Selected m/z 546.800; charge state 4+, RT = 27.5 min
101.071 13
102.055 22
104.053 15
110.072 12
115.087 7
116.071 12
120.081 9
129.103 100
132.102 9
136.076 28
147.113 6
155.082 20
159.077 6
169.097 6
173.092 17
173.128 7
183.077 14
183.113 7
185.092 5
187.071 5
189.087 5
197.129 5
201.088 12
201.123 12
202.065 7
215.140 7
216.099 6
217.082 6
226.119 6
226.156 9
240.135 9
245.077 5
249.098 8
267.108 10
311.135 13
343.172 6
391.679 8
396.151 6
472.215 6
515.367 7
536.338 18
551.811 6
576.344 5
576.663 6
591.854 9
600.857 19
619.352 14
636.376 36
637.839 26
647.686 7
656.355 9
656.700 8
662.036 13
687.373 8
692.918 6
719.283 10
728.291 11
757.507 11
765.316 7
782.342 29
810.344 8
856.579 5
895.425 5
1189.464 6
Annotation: 147.11 -> y1 +K, 515.37 -> y4 +LRV, 757.51 -> y6 +NK, 856.58 -> y7 +V, 536.34 -> y9 2+ +SQ, 600.86 -> y10 2+ +E, 636.38 -> y11 2+ +A, 692.92 -> y12 2+ +I, 576.34 -> y15 3+ +RAD, 619.35 -> y16 3+ +E, 662.04 -> y17 3+ +Q, 201.09 -> b2 +EA, 343.17 -> b6 2+, 129.10 -> y1-H2O, 591.85 -> y10-H2O 2+, 183.08 -> b2-H2O, 311.14 -> b3-H2O, 782.34 -> b7-H2O, 391.68 -> b7-H2O 2+, 895.43 -> b8-H2O, 102.06 -> a1, 173.09 -> a2, 472.22 -> ERAD internal, 101.07 -> imm. Q
Likeliest peptide: EAQERADIAESQVNKLRVK, probability 99%
Modifications: none; Formula: C91H158N30O32; Share of listed intensity explained: 52%; Bonds covered: 12 of 18; Measured neutral mass: 2183.171 Da; Stretches of unproven order: E1-A2, R5-A6, S11-Q12, N14-K15, L16-V18

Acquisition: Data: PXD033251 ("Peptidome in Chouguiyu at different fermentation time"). The sample comes from Siniperca chuatsi. Sample details: material: fermented fish (Chouguiyu); treatment: spontaneous fermentation; time: 8 days fermentation; extract: peptide extract (0.01 M HCl, ethanol deproteinised). Protease digestion: not performed. Spectra were recorded on Q Exactive HF using HCD fragmentation.